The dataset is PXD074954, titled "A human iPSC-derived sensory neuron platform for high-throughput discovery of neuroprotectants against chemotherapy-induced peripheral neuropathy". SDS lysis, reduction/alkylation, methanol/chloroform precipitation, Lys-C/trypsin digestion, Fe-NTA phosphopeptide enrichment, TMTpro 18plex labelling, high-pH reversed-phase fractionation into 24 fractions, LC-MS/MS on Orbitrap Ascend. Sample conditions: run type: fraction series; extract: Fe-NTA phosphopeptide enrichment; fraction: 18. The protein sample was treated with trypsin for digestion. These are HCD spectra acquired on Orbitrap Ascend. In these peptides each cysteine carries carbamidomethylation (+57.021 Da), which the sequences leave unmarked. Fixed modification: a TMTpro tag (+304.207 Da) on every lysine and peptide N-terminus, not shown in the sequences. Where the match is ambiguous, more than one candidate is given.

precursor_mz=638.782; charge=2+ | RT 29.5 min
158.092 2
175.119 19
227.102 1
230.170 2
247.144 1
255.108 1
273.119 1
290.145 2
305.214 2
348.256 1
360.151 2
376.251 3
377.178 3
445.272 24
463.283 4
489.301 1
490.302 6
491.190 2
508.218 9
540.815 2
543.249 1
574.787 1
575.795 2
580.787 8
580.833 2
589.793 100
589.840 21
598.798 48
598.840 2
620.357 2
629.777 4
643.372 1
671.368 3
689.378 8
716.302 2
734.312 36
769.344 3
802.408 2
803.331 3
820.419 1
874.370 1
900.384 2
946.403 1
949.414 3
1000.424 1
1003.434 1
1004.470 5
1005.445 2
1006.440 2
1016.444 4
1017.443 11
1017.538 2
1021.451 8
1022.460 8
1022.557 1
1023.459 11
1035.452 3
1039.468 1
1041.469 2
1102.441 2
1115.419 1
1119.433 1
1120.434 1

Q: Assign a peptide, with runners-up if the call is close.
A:
1) AS[Phospho]PEMSDR: 99%

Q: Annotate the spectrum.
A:
158.092,y1-NH3
175.119,y1
227.102,int PE
273.119,y2-NH3
290.145,y2
305.214,intact tag
348.256,a1
360.151,y3-NH3
376.251,b1
377.178,y3
445.272,b2-H3PO4
491.190,y4-NH3
508.218,y4
543.249,b2
589.793,p-H3PO4++
629.777,p-H2O++
671.368,b4-H3PO4
716.302,y6-H2O
734.312,y6
769.344,b4
802.408,b5-H3PO4
803.331,y7-H3PO4
900.384,b5
1004.470,b7-H3PO4
1102.441,b7

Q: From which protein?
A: ELKS/Rab6-interacting/CAST family member 1 (ERC1, Q8IUD2), residues 729 to 736.

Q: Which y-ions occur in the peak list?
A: y1, y2, y3, y4 and y6.

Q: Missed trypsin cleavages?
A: No missed cleavages.

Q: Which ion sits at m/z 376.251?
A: m/z 376.251 represents b1, namely the first residue (A), charge 1+.